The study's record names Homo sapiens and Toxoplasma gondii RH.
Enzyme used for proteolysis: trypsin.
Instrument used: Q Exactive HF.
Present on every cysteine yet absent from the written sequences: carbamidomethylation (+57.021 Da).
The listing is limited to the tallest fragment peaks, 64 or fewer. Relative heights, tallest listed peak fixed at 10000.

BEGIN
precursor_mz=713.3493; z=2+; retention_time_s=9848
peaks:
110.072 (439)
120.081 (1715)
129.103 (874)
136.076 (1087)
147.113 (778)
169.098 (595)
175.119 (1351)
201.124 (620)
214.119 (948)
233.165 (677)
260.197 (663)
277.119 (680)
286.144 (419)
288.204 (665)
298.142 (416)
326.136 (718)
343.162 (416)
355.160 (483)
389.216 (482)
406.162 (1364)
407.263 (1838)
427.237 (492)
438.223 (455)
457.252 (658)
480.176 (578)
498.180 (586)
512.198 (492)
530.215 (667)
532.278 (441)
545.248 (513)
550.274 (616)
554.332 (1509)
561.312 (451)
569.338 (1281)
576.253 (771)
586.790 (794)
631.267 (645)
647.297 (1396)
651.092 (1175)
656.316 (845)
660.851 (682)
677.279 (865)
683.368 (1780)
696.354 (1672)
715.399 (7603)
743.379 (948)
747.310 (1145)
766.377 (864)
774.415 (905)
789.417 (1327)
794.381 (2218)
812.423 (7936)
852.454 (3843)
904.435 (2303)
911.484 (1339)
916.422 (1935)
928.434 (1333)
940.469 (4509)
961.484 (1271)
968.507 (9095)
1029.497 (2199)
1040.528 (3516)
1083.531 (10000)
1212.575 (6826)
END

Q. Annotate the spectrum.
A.
y1+: 147.113
y2+: 260.197
y3+: 407.263
y4+: 554.332
y5+: 683.368
y6+: 812.423
y7+: 911.484
y8+: 968.507
y9+: 1083.531
y10+: 1212.575
b2+: 214.119
b3+: 343.162
y1-H2O+: 129.103
b3-NH3+: 326.136
b5-NH3+: 498.180
int(EF): 277.119
int(EEF): 406.162
immonium F: 120.081

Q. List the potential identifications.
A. VNEDGVEEFFIK (prob. 0.99)